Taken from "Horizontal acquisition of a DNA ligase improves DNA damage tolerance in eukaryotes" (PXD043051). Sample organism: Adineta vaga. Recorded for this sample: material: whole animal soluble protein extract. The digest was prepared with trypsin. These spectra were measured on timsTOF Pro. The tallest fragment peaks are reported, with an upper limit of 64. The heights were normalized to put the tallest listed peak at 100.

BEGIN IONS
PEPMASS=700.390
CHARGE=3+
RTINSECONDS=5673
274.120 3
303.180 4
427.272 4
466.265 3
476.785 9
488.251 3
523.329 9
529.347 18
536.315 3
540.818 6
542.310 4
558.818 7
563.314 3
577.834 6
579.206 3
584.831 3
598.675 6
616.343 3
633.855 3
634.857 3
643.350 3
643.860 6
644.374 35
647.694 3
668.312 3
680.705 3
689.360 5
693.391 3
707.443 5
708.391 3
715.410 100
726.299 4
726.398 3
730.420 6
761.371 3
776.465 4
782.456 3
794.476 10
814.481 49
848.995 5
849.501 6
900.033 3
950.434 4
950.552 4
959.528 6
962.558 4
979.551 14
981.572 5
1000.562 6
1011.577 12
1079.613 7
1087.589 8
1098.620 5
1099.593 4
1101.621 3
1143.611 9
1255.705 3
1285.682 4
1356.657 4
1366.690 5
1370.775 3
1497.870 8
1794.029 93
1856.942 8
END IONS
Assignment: AAYPSLKPLASWVADLIQR (secure)
PTMs: none
Molecular formula: C98H155N25O26
Explained intensity: 57%
Bonds covered: 9 of 18
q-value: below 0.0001
Observed mass: 2098.148 Da
Stretches of unproven order: A1-Y3, S5-A10, Q18-R19
Annotation: 274.120 (int(SW)) | 303.180 (y2) | 529.347 (y4) | 643.350 (b12++) | 644.374 (y5) | 715.410 (y6) | 814.481 (y7) | 848.995 (y15++) | 849.501 (y15++ iso1) | 1000.562 (y8) | 1087.589 (y9) | 1285.682 (b12) | 1794.029 (y16)